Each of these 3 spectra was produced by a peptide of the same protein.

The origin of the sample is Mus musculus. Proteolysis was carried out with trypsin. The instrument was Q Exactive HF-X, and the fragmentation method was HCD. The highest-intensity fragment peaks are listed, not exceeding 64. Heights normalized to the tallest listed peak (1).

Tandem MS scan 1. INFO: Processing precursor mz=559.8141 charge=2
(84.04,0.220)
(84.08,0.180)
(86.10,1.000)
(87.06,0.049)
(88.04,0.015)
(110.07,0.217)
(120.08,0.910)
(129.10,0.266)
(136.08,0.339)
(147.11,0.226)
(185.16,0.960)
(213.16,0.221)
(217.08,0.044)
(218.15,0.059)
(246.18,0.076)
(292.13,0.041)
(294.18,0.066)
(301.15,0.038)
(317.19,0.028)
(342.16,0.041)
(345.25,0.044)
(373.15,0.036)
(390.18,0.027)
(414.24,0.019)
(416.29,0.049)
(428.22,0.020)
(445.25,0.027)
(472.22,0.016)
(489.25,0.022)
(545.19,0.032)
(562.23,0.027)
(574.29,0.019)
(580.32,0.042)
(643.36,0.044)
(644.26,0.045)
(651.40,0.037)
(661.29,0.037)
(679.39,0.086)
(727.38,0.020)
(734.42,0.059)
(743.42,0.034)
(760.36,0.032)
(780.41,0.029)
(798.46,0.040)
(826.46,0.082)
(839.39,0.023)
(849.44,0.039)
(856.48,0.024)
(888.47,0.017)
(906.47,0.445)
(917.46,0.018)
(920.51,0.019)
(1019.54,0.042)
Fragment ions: 84.08 immonium K-17, 86.10 immonium L/I, 87.06 immonium N, 88.04 immonium D, 120.08 immonium F, 129.10 y1-18, 147.11 y1, 185.16 a2, 213.16 b2, 246.18 y2, 345.25 y3, 390.18 int(GNFA), 416.29 y4, 734.42 y7, 849.44 y8, 888.47 y9-18, 906.47 y9, 1019.54 y10
Best hit: VIGDGNFAVVK
Confidence: 99%

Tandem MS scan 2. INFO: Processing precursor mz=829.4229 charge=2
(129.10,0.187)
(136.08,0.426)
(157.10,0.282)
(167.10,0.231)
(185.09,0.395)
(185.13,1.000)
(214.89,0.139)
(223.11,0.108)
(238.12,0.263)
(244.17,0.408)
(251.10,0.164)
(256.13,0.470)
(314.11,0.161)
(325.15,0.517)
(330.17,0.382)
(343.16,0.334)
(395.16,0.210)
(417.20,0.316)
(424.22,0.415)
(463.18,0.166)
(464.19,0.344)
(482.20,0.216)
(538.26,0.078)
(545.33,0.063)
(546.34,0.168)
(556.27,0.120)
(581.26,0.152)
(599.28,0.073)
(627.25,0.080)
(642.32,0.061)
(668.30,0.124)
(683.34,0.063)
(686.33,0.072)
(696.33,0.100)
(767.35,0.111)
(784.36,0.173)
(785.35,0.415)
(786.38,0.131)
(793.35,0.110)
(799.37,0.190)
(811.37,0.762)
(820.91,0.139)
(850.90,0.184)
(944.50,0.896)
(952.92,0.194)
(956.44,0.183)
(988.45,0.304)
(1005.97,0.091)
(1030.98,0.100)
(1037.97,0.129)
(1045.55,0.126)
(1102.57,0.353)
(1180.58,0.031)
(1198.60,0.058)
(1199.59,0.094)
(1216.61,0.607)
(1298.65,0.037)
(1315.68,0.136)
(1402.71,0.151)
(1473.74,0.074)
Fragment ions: 129.10 y1-18, 157.10 a2, 185.09 b2, 238.12 b3-18, 244.17 y2, 256.13 b3, 325.15 b4-18, 343.16 b4, 424.22 b5-18, 538.26 b6-18, 545.33 y5, 556.27 b6, 696.33 b8-18, 820.91 prec-17^2, 944.50 y9, 1045.55 y10, 1102.57 y11, 1198.60 y12-18, 1199.59 y12-17, 1216.61 y12, 1298.65 y13-17, 1315.68 y13, 1402.71 y14
Best hit: SPASVNGTPSSQLSTPK
Confidence: 99%

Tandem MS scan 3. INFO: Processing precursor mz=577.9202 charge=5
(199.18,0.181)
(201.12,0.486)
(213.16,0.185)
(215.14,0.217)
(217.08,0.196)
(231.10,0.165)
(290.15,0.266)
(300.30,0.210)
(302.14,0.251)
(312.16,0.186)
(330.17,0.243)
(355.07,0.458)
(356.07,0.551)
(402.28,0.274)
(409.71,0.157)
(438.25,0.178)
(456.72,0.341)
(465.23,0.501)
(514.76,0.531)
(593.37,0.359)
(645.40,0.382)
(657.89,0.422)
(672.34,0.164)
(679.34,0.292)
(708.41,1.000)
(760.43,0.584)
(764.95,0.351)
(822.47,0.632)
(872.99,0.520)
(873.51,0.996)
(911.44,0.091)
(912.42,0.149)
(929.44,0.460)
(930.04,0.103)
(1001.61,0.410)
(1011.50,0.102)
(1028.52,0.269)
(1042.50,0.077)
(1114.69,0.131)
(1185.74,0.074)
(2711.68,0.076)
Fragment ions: 213.16 int(VL), 215.14 int(LT), 217.08 int(TD), 231.10 int(TE), 302.14 int(TEA), 312.16 int(LTD-18), 330.17 int(LTD), 402.28 y3, 438.25 b4, 456.72 b8-17^2, 465.23 b8^2, 514.76 b9^2, 593.37 y11^2, 645.40 y6, 657.89 y12^2, 672.34 b6, 679.34 b12^2, 708.41 y13^2, 760.43 y7, 764.95 y14^2, 822.47 y15^2, 872.99 y16^2, 873.51 y8, 911.44 b8-18, 912.42 b8-17, 929.44 b8, 1001.61 y9, 1011.50 b9-17, 1028.52 b9, 1114.69 y10, 1185.74 y11
Best hit: KTAHSFEQVLTDITEAIKLDSGVVKR
Confidence: 99%

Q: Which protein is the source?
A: Serine/threonine-protein kinase DCLK2 (Dclk2, Q6PGN3).

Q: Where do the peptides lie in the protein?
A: KTAHSFEQVLTDITEAIKLDSGVVKR (218-243), SPASVNGTPSSQLSTPK (316-332), VIGDGNFAVVK (398-408).

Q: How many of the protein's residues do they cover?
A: They account for 54 of the protein's 756 residues (7%).